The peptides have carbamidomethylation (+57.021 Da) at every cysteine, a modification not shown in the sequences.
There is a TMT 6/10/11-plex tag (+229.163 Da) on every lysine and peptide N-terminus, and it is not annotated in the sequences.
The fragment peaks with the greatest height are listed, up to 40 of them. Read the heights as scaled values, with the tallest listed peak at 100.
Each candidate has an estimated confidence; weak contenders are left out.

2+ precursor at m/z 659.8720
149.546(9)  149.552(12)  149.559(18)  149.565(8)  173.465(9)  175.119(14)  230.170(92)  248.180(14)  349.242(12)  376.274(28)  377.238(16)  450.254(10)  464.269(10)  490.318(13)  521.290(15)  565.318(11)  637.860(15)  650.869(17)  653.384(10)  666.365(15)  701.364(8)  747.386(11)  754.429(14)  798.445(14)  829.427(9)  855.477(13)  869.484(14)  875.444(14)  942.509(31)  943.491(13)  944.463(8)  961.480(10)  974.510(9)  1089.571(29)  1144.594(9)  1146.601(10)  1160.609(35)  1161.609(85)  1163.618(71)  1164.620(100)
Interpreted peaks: 230.170 whole tag, 942.509 y6, 376.274 y1, 650.869 precursor-H2O^2, 377.238 b1, 666.365 b4, 754.429 y4, 490.318 y2, 855.477 y5, 349.242 a1, 565.318 b3, 653.384 y3, 464.269 b2, 829.427 b5
Sequences that fit:
1) FSTTYNK (confidence 99%)
Modified residues: only the fixed ones; Chemical formula: C55[13C]8H97N11[15N]2O17; Mass error: -3.0 ppm; From protein: Conserved oligomeric Golgi complex subunit 8 (CTHT_0003010, G0RZH8); Residues: 108-114; Observed mass: 1317.729 Da

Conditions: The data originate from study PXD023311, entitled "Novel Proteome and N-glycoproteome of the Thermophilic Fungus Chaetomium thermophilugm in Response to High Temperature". Sample from Thermochaetoides thermophila. Recorded for this sample: strain: CGMCC 3.17990; material: mycelium; medium: CCM medium; time: 3 days growth; temperature: 30, 50 and 55 °C mixed in one TMT set; fraction: 3. Digestion enzyme: trypsin. Acquired on Q Exactive Plus with HCD.